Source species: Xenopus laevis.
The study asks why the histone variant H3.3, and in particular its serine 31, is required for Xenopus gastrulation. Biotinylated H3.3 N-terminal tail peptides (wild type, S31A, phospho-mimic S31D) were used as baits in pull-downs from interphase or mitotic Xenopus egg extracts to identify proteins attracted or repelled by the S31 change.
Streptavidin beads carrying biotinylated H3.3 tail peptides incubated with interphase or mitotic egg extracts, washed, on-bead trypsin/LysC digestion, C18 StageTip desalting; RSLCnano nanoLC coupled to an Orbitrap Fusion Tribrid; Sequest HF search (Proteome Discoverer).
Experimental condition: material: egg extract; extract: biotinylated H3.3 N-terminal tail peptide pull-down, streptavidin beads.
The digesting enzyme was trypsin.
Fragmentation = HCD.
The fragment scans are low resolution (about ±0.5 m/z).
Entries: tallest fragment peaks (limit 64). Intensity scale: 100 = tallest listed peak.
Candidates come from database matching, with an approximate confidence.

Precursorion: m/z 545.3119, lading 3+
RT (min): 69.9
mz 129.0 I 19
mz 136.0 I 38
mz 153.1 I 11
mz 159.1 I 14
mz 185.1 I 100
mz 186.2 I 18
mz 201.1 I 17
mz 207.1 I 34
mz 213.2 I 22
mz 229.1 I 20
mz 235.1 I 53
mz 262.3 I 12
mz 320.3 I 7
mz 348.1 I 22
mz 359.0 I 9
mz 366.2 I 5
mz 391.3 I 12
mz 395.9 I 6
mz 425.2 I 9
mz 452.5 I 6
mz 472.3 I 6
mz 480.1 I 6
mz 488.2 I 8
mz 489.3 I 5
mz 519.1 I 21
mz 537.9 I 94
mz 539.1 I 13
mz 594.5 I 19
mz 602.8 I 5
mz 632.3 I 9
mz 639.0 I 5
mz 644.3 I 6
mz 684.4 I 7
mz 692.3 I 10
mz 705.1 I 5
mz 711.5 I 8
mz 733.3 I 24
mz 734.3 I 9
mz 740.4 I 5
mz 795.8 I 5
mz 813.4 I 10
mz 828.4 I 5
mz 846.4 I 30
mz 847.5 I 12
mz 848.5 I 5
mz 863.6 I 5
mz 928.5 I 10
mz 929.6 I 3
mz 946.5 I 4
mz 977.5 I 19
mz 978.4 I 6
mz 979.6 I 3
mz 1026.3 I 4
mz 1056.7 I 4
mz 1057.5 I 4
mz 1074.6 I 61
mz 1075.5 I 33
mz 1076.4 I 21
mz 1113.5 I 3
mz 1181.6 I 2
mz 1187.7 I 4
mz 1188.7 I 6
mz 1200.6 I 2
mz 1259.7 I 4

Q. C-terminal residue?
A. Lysine, K.

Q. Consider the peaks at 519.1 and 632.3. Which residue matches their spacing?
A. Gap 113.2: leucine or isoleucine (L/I), residue mass 113.1.

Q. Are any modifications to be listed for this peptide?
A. No modifications to list.

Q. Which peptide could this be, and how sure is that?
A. VIYALPMLTIKEDK
Est. probability: 0.99

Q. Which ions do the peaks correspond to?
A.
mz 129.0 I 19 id unassigned
mz 136.0 I 38 id imm(Y)
mz 153.1 I 11 id unassigned
mz 159.1 I 14 id unassigned
mz 185.1 I 100 id a2+
mz 186.2 I 18 id unassigned
mz 201.1 I 17 id unassigned
mz 207.1 I 34 id unassigned
mz 213.2 I 22 id b2+
mz 229.1 I 20 id unassigned
mz 235.1 I 53 id unassigned
mz 262.3 I 12 id y2+
mz 320.3 I 7 id unassigned
mz 348.1 I 22 id a3+
mz 359.0 I 9 id y9+++
mz 366.2 I 5 id unassigned
mz 391.3 I 12 id unassigned
mz 395.9 I 6 id unassigned
mz 425.2 I 9 id unassigned
mz 452.5 I 6 id unassigned
mz 472.3 I 6 id unassigned
mz 480.1 I 6 id unassigned
mz 488.2 I 8 id unassigned
mz 489.3 I 5 id unassigned
mz 519.1 I 21 id y4+
mz 537.9 I 94 id y9++
mz 539.1 I 13 id unassigned
mz 594.5 I 19 id y10++
mz 602.8 I 5 id unassigned
mz 632.3 I 9 id y5+
mz 639.0 I 5 id unassigned
mz 644.3 I 6 id unassigned
mz 684.4 I 7 id unassigned
mz 692.3 I 10 id unassigned
mz 705.1 I 5 id unassigned
mz 711.5 I 8 id y12++
mz 733.3 I 24 id y6+
mz 734.3 I 9 id y6+ iso1
mz 740.4 I 5 id unassigned
mz 795.8 I 5 id unassigned
mz 813.4 I 10 id unassigned
mz 828.4 I 5 id y7-H2O+
mz 846.4 I 30 id y7+
mz 847.5 I 12 id y7+ iso1
mz 848.5 I 5 id unassigned
mz 863.6 I 5 id unassigned
mz 928.5 I 10 id unassigned
mz 929.6 I 3 id unassigned
mz 946.5 I 4 id unassigned
mz 977.5 I 19 id y8+
mz 978.4 I 6 id y8+ iso1
mz 979.6 I 3 id unassigned
mz 1026.3 I 4 id unassigned
mz 1056.7 I 4 id unassigned
mz 1057.5 I 4 id unassigned
mz 1074.6 I 61 id y9+
mz 1075.5 I 33 id y9+ iso1
mz 1076.4 I 21 id unassigned
mz 1113.5 I 3 id unassigned
mz 1181.6 I 2 id unassigned
mz 1187.7 I 4 id y10+
mz 1188.7 I 6 id unassigned
mz 1200.6 I 2 id unassigned
mz 1259.7 I 4 id unassigned